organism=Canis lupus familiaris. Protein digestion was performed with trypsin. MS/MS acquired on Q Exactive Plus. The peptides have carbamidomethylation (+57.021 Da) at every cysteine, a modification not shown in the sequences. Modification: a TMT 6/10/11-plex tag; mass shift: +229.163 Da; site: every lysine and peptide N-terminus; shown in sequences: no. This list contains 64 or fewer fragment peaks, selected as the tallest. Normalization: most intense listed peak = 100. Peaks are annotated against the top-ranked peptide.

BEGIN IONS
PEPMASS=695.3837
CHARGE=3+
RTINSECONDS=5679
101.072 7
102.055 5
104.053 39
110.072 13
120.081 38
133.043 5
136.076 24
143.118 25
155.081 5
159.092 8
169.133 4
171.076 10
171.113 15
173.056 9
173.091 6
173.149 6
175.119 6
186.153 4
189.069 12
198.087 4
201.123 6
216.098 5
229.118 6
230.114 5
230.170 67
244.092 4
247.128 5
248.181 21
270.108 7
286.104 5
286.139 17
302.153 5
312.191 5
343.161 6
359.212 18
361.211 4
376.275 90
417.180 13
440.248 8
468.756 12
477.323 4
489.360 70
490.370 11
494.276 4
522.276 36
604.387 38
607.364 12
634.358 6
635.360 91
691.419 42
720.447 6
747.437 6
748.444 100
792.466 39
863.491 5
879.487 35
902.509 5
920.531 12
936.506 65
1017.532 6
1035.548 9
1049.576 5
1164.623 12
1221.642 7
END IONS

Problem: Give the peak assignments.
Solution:
- y1 +K, 376.28
- y2 +L, 489.36
- y3 +D, 604.39
- y4 +S, 691.42
- y5 +T, 792.47
- y7 +GA, 920.53
- y8 +D, 1035.55
- b1 +E, 359.21
- b2 +Y, 522.28
- b3 +L, 635.36
- b4 +I, 748.44
- b5 +M, 879.49
- b6 +G, 936.51
- b8 +LD, 1164.62
- b9 +G, 1221.64
- y7-H2O, 902.51
- y8-H2O, 1017.53
- a2, 494.28
- a3, 607.36
- a4, 720.45
- internal GL-CO, 143.12
- internal AT-H2O, 155.08
- internal GL, 171.11
- internal DG, 173.06
- internal AT, 173.09
- internal MG, 189.07
- internal LD-CO, 201.12
- internal LD, 229.12
- internal GAT, 230.11
- internal DGA, 244.09
- internal GLD, 286.14
- internal IMG, 302.15
- internal GLDG, 343.16
- internal MGLD, 417.18
- Imm-E, 102.06
- Imm-M, 104.05
- Imm-Y, 136.08
- intact tag, 230.17

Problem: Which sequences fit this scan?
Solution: EYLIMGLDGATSDLK
Confidence: very strong

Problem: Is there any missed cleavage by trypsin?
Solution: No missed cleavages.

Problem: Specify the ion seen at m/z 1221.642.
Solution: The ion at m/z 1221.642 is b9, corresponding to the first 9 residues (EYLIMGLDG), charge 1+.

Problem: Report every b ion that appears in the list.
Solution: b1, b2, b3, b4, b5, b6, b8 and b9.